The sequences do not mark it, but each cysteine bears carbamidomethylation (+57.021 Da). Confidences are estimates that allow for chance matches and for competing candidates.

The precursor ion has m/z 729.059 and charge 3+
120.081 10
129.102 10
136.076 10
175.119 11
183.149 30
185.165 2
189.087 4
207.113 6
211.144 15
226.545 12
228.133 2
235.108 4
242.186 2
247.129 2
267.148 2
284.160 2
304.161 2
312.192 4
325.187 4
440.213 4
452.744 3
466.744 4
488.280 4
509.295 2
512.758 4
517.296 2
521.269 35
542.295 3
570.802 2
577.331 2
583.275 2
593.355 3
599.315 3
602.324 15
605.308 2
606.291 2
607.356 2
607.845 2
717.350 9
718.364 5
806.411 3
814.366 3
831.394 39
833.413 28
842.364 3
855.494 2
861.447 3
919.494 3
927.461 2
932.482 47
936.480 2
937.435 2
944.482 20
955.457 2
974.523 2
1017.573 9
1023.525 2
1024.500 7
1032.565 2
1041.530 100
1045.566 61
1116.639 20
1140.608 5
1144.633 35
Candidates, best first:
1. AYVDRIDVLVPLNDNAIER, probability 0.99
Modified residues: none
Molecular formula: C96H157N27O31
Calculated monoisotopic mass: 2184.1539 Da
Backbone bonds with an ion: 13 of 18
Source protein: 2-oxoacid:acceptor oxidoreductase, alpha subunit (Ferpe_0301, H9UA99)
Protein positions: 65-83
Species: Fervidobacterium pennivorans
Precursor neutral mass: 2184.155 Da
Stretches of unproven order: A1-Y2, V3-R5, I6-D7, A16-I17
What each peak is:
1041.53	y9
1045.57	b9
932.48	b8
831.39	y7
1144.63	b10
521.27	y9++
183.15	int PL-CO
833.41	b7
944.48	y8
1116.64	a10
211.14	int PL
602.32	y5
175.12	y1
136.08	imm(Y)
717.35	y6
1017.57	a9
1024.50	y9-NH3
207.11	a2
1140.61	y10
325.19	int PLN
512.76	y9-NH3++
440.21	int PLND
235.11	b2
466.74	b8++
488.28	y4
814.37	y7-NH3
570.80	y10++
304.16	y2
228.13	int LN
605.31	b5
1023.53	y9-H2O

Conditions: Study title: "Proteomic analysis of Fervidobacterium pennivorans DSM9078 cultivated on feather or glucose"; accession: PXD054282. Source species: Fervidobacterium pennivorans DSM 9078. Protease: trypsin. Instrument: Orbitrap Exploris 480.